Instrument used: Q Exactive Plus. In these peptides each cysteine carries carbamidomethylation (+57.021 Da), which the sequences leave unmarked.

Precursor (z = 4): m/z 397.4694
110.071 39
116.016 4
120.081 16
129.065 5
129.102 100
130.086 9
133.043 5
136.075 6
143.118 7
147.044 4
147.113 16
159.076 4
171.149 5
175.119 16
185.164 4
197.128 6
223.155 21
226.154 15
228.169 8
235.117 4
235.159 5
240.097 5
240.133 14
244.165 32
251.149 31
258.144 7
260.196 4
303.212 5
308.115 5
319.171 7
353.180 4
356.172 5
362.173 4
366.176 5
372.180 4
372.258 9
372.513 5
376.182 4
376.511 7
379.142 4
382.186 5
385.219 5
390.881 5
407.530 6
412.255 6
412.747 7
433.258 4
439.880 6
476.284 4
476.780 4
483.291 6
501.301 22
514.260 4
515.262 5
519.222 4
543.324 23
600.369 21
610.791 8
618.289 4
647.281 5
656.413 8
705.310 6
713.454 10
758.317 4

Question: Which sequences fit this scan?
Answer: VKETCQQLVEKPK
Chance of being right: 99%

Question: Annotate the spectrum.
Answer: 147.11 (y1) | 244.17 (y2) | 372.26 (y3) | 501.30 (y4) | 600.37 (y5) | 713.45 (y6) | 228.17 (b2) | 618.29 (b5) | 129.10 (y1-H2O) | 130.09 (y1-NH3) | 226.15 (y2-H2O) | 483.29 (y4-H2O) | 412.26 (y7-H2O 2+) | 412.75 (y7-NH3 2+) | 476.28 (y8-H2O 2+) | 476.78 (y8-NH3 2+) | 519.22 (int(KETC)) | 133.04 (imm C(cam))

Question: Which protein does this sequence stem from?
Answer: Zinc finger CCCH domain-containing protein 13 (Zc3h13, E9Q784), residues 1606 to 1618.

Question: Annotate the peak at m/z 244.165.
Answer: The signal at m/z 244.165 corresponds to y2, namely the last 2 residues (PK), charge 1+.